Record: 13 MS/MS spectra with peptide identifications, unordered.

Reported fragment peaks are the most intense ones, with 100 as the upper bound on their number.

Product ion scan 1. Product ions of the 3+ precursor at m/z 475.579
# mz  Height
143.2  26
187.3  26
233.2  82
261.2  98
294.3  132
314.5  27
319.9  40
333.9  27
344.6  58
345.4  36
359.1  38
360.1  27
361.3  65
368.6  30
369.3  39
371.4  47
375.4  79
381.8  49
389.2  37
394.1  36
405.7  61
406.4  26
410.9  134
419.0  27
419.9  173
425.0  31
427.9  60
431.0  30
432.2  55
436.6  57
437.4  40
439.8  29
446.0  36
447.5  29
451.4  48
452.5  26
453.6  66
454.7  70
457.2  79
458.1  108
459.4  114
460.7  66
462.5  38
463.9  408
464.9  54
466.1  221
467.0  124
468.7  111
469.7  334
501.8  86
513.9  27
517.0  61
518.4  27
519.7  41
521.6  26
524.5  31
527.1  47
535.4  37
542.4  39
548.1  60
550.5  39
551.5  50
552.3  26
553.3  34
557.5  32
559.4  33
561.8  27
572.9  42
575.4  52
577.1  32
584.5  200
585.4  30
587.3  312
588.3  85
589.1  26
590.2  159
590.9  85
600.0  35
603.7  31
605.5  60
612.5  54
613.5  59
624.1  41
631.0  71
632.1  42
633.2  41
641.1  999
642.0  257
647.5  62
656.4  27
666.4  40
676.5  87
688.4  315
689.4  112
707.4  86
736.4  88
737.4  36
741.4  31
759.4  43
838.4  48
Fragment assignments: y5 2+ (294.3), b8-H2O 2+ (410.9), b8 2+ (419.9), b9-H2O 2+ (459.4), precursor-H2O 3+ (469.7), b5 (535.4), y5 (587.3), y5 isotope (588.3), b6 (666.4), y6 (688.4), y6 isotope (689.4), y7 (759.4), b8 (838.4)
Candidate peptides:
1. INHVAMATPDIDK, 95%
Modified residues: none
Monoisotopic mass: 1423.7129 Da

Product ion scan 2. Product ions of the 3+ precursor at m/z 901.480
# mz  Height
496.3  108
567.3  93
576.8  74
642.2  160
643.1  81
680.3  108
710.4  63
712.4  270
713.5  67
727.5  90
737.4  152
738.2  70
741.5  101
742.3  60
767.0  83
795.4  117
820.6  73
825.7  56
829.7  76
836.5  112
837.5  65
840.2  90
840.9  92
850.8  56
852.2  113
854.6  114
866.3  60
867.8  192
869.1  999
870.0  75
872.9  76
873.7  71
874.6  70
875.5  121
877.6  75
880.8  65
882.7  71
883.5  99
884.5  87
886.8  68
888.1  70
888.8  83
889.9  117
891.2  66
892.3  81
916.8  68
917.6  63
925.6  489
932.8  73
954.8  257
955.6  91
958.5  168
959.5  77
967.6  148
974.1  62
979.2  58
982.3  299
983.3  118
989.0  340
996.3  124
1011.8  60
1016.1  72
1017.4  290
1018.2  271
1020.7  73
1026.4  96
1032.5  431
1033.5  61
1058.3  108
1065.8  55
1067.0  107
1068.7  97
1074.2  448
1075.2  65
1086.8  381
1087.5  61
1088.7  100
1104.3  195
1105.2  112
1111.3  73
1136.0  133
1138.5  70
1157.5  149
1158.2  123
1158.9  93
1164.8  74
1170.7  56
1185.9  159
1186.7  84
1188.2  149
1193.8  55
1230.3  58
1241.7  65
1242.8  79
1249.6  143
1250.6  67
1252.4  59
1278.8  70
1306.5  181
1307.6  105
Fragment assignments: y4 (496.3), y5 (567.3), y6 (680.3), y12 2+ (710.4), b7 (712.4), b7 isotope (713.5), b14 2+ (727.5), y13 2+ (767.0), y7 (795.4), y14 2+ (840.9), b17 2+ (954.8), y8 (958.5), y8 isotope (959.5), y17 2+ (996.3), b19 2+ (1068.7), y9 (1086.8), b20 2+ (1104.3), b11 (1170.7), b21 2+ (1185.9), y22 2+ (1242.8), y10 (1249.6), y10 isotope (1250.6), b23 2+ (1278.8), y11 (1306.5), y11 isotope (1307.6)
Candidate peptides:
1. AM(+15.99)VAPLLPLTFILGYQYDLAYGEK, 99%
Modified residues: oxidation on M2
Monoisotopic mass: 2701.4077 Da

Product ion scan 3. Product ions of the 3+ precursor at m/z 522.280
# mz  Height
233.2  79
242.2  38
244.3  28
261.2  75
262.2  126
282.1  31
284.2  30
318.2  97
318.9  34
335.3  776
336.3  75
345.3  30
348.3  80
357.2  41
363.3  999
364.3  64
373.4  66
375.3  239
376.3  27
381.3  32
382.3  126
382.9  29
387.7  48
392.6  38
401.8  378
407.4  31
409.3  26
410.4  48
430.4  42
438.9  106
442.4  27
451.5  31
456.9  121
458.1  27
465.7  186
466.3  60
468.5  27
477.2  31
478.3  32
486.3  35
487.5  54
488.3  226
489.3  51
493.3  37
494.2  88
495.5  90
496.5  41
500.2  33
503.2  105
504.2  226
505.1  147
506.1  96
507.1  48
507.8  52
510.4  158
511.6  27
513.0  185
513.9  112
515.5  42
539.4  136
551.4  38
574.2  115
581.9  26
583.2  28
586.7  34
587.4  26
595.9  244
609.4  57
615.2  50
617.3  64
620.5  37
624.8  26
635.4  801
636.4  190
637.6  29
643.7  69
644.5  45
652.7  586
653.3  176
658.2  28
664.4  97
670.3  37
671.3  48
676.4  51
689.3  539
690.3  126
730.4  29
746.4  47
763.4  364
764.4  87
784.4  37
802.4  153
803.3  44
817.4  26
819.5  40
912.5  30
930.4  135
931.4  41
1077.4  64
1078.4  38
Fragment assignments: a2 (233.2), b2 (261.2), y2 (262.2), y5 2+ (318.2), y3-H2O (357.2), y3 (375.3), y3 isotope (376.3), y6 2+ (382.3), b7 2+ (401.8), y7 2+ (438.9), b8-H2O 2+ (456.9), b8 2+ (465.7), y4 (488.3), y4 isotope (489.3), b9 2+ (539.4), b5 (574.2), b10 2+ (595.9), y10 2+ (609.4), y5 (635.4), y5 isotope (636.4), y11 2+ (653.3), b6-H2O (671.3), b6 (689.3), b6 isotope (690.3), y6 (763.4), y6 isotope (764.4), b7 (802.4), b7 isotope (803.3), b8-H2O (912.5), b8 (930.4), b8 isotope (931.4), b9 (1077.4), b9 isotope (1078.4)
Candidate peptides:
1. FISPEDLQFLLDK, 99%
Modified residues: none
Monoisotopic mass: 1563.8185 Da

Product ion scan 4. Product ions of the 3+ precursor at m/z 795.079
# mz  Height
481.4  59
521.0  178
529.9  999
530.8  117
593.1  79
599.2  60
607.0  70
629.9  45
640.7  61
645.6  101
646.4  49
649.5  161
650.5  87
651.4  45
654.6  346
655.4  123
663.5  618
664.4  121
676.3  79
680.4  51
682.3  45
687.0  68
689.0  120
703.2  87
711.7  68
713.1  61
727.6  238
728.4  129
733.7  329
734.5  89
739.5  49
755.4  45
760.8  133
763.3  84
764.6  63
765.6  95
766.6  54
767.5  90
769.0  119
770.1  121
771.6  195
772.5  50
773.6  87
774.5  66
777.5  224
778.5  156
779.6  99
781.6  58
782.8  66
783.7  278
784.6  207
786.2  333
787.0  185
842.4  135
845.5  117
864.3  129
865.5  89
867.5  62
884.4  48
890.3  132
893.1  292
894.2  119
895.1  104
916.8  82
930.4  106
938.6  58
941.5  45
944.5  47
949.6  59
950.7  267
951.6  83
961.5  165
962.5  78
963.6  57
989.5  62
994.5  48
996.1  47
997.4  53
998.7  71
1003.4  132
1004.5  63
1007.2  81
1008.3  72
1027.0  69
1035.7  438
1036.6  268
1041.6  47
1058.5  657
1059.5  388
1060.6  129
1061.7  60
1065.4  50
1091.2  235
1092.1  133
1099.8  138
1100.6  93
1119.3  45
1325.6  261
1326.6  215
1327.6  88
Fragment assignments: y9 2+ (529.9), b6 (599.2), y11 2+ (629.9), b13-H2O 2+ (654.6), b13 2+ (663.5), y20 3+ (733.7), b15 2+ (760.8), y14 2+ (771.6), b8 (842.4), y7 (864.3), b17 2+ (867.5), y16 2+ (893.1), y8-NH3 (944.5), y17 2+ (950.7), y8 (961.5), y8 isotope (962.5), y18 2+ (1007.2), y19 2+ (1035.7), y9 (1058.5), y9 isotope (1059.5), y20 2+ (1099.8), b13 (1325.6), b13 isotope (1326.6)
Candidate peptides:
1. GQQGLDSRPGESLPPVDFDKLK, 99%
Modified residues: none
Monoisotopic mass: 2382.2179 Da

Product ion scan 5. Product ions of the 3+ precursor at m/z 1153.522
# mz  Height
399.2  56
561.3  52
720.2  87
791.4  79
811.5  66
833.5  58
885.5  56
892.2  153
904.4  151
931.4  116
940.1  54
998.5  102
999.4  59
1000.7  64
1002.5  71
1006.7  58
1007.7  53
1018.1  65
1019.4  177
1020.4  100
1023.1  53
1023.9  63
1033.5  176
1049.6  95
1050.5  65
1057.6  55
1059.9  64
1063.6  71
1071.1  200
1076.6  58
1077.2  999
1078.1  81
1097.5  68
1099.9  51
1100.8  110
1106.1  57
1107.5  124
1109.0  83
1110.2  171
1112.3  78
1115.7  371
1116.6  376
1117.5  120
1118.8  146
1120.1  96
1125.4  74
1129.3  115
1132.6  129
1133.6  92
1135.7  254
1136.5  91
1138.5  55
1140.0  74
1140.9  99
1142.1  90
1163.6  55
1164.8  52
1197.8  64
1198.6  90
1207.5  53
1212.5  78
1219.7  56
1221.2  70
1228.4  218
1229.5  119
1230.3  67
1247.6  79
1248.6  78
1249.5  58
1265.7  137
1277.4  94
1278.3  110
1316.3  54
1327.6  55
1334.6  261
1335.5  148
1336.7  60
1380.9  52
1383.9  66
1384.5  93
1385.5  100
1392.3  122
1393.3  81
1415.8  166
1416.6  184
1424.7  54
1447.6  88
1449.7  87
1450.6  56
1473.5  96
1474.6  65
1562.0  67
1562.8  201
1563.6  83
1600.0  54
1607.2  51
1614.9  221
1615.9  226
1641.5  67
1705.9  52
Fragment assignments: y5 (561.3), y7 (791.4), b16 2+ (892.2), y8 (904.4), y9-NH3 (1002.5), b18 2+ (1006.7), y18 2+ (1018.1), y9 (1019.4), y9 isotope (1020.4), y29 3+ (1077.2), b30 3+ (1110.2), b10 or y20 2+ (1115.7), y30 3+ (1120.1), y10 (1132.6), y10 isotope (1133.6), b11 (1228.4), b11 isotope (1229.5), y11 (1247.6), y11 isotope (1248.6), y23 2+ (1265.7), b23 2+ (1278.3), y12 (1334.6), y12 isotope (1335.5), b25 2+ (1392.3), y26 2+ (1415.8), b13 (1424.7), y13 (1447.6), b26 2+ (1449.7), y27 2+ (1473.5), y14 (1562.8), y14 isotope (1563.6), b29 2+ (1600.0), y29 2+ (1614.9)
Candidate peptides:
1. TEPWDGKDGELPVEDDIDLSDIDLDDGKDEL, 99%
Modified residues: none
Monoisotopic mass: 3457.5420 Da

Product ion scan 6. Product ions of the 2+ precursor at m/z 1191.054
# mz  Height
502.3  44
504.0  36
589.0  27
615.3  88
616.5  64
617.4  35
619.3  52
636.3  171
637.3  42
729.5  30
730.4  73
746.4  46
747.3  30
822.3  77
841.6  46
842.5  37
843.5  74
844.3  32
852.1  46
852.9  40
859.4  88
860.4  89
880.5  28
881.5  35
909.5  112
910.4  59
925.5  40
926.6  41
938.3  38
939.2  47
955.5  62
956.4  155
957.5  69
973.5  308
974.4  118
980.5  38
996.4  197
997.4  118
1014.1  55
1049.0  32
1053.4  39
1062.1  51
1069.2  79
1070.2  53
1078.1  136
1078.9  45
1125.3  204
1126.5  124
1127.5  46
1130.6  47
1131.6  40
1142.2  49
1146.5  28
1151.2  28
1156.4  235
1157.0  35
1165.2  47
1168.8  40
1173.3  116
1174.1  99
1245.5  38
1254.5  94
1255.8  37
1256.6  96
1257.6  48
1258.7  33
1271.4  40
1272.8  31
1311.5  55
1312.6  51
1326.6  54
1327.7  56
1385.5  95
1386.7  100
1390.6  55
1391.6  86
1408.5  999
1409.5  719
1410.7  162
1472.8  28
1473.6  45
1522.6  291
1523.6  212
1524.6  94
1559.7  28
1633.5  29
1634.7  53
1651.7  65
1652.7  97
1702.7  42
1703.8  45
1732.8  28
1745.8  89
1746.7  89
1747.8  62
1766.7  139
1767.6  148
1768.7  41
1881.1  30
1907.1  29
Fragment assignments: b4 (502.3), b5 (615.3), y5 (636.3), y5 isotope (637.3), b6 (730.4), y6 (822.3), b7 (859.4), y7 (909.5), y7 isotope (910.4), b8-H2O (955.5), b8-NH3 (956.4), b8-NH3 isotope (957.5), b8 (973.5), b8 isotope (974.4), y8 (996.4), y8 isotope (997.4), b9-NH3 (1053.4), y18 2+ (1078.1), y9 (1125.3), y9 isotope (1126.5), b10 (1127.5), y10 (1254.5), b11 (1256.6), b11 isotope (1257.6), y11 (1311.5), y11 isotope (1312.6), b12 (1385.5), b12 isotope (1386.7), y12-H2O (1390.6), y12-NH3 (1391.6), y12 (1408.5), y12 isotope (1409.5), b13 (1472.8), y13 (1522.6), y13 isotope (1523.6), b14 (1559.7), y14-NH3 (1634.7), y14 (1651.7), b15 (1745.8), b15 isotope (1746.7), y15 (1766.7), y15 isotope (1767.6)
Candidate peptides:
1. IIQFLDENPGEESSWC(+57.02)ESIK, 99%
Modified residues: carbamidomethylation on C16
Monoisotopic mass: 2380.0893 Da

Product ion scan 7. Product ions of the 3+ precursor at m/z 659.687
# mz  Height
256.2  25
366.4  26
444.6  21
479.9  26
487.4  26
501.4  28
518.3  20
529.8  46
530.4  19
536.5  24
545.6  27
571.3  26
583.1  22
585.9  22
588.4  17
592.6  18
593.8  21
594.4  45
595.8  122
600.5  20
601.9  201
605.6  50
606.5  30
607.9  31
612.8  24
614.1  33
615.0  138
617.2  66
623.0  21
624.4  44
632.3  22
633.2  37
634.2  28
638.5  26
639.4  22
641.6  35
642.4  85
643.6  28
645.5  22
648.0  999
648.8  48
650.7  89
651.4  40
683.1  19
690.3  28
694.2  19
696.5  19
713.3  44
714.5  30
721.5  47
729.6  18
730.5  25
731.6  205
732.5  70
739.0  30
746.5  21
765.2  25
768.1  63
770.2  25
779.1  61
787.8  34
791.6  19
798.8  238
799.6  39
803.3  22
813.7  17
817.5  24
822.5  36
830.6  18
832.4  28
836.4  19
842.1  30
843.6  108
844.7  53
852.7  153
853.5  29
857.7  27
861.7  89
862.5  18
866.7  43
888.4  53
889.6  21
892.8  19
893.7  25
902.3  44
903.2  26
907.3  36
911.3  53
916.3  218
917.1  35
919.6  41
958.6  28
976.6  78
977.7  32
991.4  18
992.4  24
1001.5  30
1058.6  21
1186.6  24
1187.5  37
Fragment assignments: b3 (256.2), b5 (518.3), b12-H2O 2+ (615.0), b6 (632.3), y6 (731.6), y6 isotope (732.5), y7 (832.4), y15-H2O 2+ (852.7), y15 2+ (861.7), b8 (888.4), b8 isotope (889.6), b17 2+ (916.3), y8 (919.6), y9 (976.6), y9 isotope (977.7), b9 (1001.5), b10 (1058.6)
Candidate peptides:
1. GVVFDNQQIGSTPQFLVK, 99%
Modified residues: none
Monoisotopic mass: 1976.0367 Da

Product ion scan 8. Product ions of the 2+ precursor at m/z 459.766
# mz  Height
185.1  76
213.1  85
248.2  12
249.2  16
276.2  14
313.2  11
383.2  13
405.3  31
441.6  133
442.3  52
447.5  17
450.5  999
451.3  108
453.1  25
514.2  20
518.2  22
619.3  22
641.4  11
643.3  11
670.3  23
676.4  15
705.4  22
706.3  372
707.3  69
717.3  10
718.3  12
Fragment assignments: a2 (185.1), b2 (213.1), b4-H2O (383.2), y3 (405.3), precursor-H2O 2+ (450.5), b5 (514.2), y4 (518.2), y5 (619.3), b6 (643.3), y6 (706.3), y6 isotope (707.3)
Candidate peptides:
1. VISTLETR, 99%
Modified residues: none
Monoisotopic mass: 917.5182 Da

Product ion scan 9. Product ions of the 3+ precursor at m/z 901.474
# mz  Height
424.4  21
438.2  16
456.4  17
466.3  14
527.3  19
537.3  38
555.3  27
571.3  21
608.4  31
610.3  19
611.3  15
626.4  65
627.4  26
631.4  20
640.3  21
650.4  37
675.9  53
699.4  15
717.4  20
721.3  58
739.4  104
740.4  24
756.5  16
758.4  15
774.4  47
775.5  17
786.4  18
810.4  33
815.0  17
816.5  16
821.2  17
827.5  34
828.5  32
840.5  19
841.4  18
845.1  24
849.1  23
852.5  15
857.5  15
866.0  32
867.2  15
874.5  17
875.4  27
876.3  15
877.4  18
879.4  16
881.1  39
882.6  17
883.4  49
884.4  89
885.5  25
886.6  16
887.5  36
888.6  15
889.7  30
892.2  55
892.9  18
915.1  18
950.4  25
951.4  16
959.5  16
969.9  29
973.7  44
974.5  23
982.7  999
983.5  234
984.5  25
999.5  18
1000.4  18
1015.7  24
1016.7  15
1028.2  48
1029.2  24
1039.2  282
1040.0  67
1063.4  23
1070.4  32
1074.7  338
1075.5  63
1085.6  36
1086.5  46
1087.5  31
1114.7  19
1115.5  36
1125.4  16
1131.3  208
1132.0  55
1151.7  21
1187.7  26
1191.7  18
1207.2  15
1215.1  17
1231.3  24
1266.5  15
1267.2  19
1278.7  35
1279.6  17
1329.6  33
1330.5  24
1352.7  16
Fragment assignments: b6 (555.3), b7-H2O (608.4), b7 (626.4), b8 (739.4), b8 isotope (740.4), y17 2+ (982.7), y18 2+ (1039.2), y19 2+ (1074.7), y20 2+ (1131.3), y21 2+ (1187.7), y22 2+ (1231.3), b24 2+ (1278.7)
Candidate peptides:
1. AVASLLAIPDADKSPQM(+15.99)NEFLSQIK, 99%
Modified residues: oxidation on M17
Monoisotopic mass: 2701.3997 Da

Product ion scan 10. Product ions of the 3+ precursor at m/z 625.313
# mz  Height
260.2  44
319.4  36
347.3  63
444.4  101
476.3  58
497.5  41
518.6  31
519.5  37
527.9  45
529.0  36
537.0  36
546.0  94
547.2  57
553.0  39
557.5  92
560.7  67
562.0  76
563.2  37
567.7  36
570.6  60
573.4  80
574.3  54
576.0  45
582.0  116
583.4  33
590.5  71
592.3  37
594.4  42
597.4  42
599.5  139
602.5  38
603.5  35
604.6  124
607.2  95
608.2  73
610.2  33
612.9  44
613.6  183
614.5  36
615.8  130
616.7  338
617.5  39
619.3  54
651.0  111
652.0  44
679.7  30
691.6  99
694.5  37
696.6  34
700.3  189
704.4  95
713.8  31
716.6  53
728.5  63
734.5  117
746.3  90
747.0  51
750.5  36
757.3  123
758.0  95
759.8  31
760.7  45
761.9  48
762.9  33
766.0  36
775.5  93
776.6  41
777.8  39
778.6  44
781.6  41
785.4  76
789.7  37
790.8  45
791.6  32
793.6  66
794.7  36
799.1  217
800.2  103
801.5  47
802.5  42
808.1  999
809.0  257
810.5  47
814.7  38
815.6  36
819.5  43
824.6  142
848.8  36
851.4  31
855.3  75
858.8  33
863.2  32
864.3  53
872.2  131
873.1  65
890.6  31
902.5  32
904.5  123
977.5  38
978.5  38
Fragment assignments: b2 (260.2), b4 (476.3), y14 3+ (582.0), y11 2+ (700.3), b12 2+ (734.5), y12 2+ (757.3), y6-H2O (775.5), y6-H2O isotope (776.6), y13-H2O 2+ (799.1), y13 2+ (808.1), y14 2+ (872.2)
Candidate peptides:
1. MKTDFEETVKEELFK, 99%
Modified residues: none
Monoisotopic mass: 1872.9179 Da

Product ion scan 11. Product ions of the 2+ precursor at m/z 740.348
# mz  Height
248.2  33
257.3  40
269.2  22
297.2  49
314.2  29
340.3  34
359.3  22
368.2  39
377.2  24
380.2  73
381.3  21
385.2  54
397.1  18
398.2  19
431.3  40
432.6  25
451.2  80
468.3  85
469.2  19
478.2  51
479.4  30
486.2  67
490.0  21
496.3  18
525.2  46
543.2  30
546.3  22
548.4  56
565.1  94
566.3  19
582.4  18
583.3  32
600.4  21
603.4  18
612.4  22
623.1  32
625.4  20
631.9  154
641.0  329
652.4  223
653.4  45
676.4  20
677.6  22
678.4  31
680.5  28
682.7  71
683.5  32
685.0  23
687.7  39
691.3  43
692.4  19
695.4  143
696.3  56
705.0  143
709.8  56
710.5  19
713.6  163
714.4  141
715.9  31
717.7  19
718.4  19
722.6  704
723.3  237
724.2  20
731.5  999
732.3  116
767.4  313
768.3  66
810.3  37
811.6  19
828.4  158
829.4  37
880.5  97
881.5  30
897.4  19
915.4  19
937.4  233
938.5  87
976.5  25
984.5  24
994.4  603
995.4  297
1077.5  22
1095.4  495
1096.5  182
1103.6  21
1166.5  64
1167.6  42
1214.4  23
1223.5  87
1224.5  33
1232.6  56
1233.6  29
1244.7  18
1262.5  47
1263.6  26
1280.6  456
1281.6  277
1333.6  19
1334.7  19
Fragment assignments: y2 (248.2), b4-NH3 (297.2), b4 (314.2), y3-H2O (359.3), b5-NH3 (368.2), y3 (377.2), b5 (385.2), b6-H2O (468.3), y4 (478.2), b6 (486.2), b7-H2O (525.2), b7 (543.2), y5 (565.1), y5 isotope (566.3), b8-NH3 (583.3), b8 (600.4), y14-H2O 2+ (631.9), y14 2+ (641.0), y6 (652.4), y6 isotope (653.4), b9-H2O (695.4), y15 2+ (705.0), b9 (713.6), precursor-H2O 2+ (731.5), y7 (767.4), y7 isotope (768.3), b10-H2O (810.3), b10 (828.4), b10 isotope (829.4), y8 (880.5), y8 isotope (881.5), b11 (915.4), y9 (937.4), y9 isotope (938.5), y10-H2O (976.5), b12-H2O (984.5), y10 (994.4), y10 isotope (995.4), y11-H2O (1077.5), y11 (1095.4), y11 isotope (1096.5), b13 (1103.6), y12 (1166.5), y12 isotope (1167.6), b14-H2O (1214.4), y13 (1223.5), y13 isotope (1224.5), b14 (1232.6), b14 isotope (1233.6), y14-H2O (1262.5), y14 (1280.6), y14 isotope (1281.6), b15 (1333.6), b15 isotope (1334.7)
Candidate peptides:
1. AQGGATGGLDSSTETK, 99%
Modified residues: none
Monoisotopic mass: 1478.6849 Da

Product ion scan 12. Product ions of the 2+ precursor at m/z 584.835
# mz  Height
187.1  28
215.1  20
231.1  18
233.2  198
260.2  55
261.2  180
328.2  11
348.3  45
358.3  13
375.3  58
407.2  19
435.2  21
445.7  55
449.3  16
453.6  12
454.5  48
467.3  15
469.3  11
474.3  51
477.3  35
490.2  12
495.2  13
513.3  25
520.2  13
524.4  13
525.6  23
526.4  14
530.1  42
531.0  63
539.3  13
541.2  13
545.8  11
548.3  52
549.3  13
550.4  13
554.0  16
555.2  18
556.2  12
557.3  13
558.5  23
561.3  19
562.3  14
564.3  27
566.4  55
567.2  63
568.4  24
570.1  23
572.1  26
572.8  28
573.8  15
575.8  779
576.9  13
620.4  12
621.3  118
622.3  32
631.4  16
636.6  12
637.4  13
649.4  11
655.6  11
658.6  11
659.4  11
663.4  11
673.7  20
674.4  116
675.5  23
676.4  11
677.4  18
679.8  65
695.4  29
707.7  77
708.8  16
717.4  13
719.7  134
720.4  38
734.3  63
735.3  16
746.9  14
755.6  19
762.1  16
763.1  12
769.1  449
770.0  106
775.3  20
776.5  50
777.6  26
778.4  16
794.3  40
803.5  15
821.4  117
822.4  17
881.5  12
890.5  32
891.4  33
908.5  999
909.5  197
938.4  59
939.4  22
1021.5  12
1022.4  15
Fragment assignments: a2 (233.2), y2 (260.2), b2 (261.2), b3 (348.3), y3 (375.3), y4 (474.3), b4-H2O (477.3), b5-H2O (564.3), precursor-H2O 2+ (575.8), y6 (674.4), y6 isotope (675.5), b6 (695.4), b7-H2O (776.5), b7-H2O isotope (777.6), b7 (794.3), y7 (821.4), y7 isotope (822.4), y8-H2O (890.5), y8 (908.5)
Candidate peptides:
1. FLSFSLVDLK, 99%
Modified residues: none
Monoisotopic mass: 1167.6540 Da

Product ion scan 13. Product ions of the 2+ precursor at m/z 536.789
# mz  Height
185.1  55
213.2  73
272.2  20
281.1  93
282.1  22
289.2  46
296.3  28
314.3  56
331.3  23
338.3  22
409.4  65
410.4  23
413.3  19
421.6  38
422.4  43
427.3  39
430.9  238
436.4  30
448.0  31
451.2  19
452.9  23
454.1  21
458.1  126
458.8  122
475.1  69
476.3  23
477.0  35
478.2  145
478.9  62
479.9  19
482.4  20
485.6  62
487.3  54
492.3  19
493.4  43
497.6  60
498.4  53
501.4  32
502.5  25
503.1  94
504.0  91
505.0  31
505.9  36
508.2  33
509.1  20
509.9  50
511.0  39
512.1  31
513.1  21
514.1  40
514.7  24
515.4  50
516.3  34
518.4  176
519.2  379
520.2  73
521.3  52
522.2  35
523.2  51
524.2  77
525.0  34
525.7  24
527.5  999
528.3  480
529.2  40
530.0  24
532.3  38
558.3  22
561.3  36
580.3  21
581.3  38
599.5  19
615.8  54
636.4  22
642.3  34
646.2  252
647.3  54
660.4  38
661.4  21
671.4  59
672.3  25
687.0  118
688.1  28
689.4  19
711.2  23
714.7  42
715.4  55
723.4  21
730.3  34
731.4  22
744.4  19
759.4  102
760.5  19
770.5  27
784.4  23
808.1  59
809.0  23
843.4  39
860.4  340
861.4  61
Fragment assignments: a2 (185.1), b2 (213.2), y2 (289.2), b4 (427.3), y8 2+ (430.9), y4-NH3 (458.1), y4 (475.1), y4 isotope (476.3), y9-H2O 2+ (478.2), precursor-H2O 2+ (527.5), y5 (532.3), b6-H2O (580.3), b6-NH3 (581.3), y6 (646.2), y6 isotope (647.3), y7 (759.4), y7 isotope (760.5), b8 (784.4), y8-NH3 (843.4), y8 (860.4), y8 isotope (861.4)
Candidate peptides:
1. VLTLNGGENR, 99%
Modified residues: none
Monoisotopic mass: 1071.5673 Da

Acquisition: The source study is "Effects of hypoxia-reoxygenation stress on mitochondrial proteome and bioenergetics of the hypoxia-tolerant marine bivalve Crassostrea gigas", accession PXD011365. Sample species: Magallana gigas. Protease for the digest: trypsin. Fragment m/z values are accurate only to about 0.5.